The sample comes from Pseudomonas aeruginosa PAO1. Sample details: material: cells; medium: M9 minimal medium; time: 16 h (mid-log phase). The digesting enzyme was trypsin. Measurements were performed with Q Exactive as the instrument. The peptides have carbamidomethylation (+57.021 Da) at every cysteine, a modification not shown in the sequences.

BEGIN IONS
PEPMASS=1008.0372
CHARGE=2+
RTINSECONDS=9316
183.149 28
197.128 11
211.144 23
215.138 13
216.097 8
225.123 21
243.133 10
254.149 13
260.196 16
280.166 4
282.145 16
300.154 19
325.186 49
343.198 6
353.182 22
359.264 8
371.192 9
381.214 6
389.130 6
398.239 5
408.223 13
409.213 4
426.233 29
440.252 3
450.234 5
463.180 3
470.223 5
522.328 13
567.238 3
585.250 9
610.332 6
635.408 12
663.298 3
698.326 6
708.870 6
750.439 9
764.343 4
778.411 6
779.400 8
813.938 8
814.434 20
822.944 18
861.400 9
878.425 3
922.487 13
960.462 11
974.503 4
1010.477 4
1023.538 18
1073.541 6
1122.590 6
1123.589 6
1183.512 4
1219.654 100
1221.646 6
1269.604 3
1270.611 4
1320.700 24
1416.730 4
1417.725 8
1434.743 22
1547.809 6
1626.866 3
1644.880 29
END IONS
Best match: ELGAPLNTPVTGDDIYVLK
Assignment confidence: 0.99
Modifications: none; Precursor error: -1.2 ppm; Share of listed intensity explained: 81%; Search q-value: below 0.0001; Observed mass: 2014.060 Da
Peak identities:
y2: 260.196
y3: 359.264
y4: 522.328
y5: 635.408
y6: 750.439
y8: 922.487
y9: 1023.538
y11: 1219.654
y11++: 610.332
y12: 1320.700
y13: 1434.743
y15: 1644.880
y15++: 822.944
b2: 243.133
b3: 300.154
b4: 371.192
y13-H2O: 1416.730
y13-NH3: 1417.725
y13-H2O++: 708.870
y15-H2O: 1626.866
y15-H2O++: 813.938
y15-NH3++: 814.434
b2-H2O: 225.123
b3-H2O: 282.145
b4-H2O: 353.182
b5-H2O: 450.234
b8-H2O: 778.411
a2: 215.138
a4: 343.198
PL-CO internal: 183.149
PV internal: 197.128
PL internal: 211.144
NT internal: 216.097
PLN internal: 325.186
TGDD internal: 389.130
PLNT internal: 426.233
PVTGD internal: 470.223
PVTGDD internal: 585.250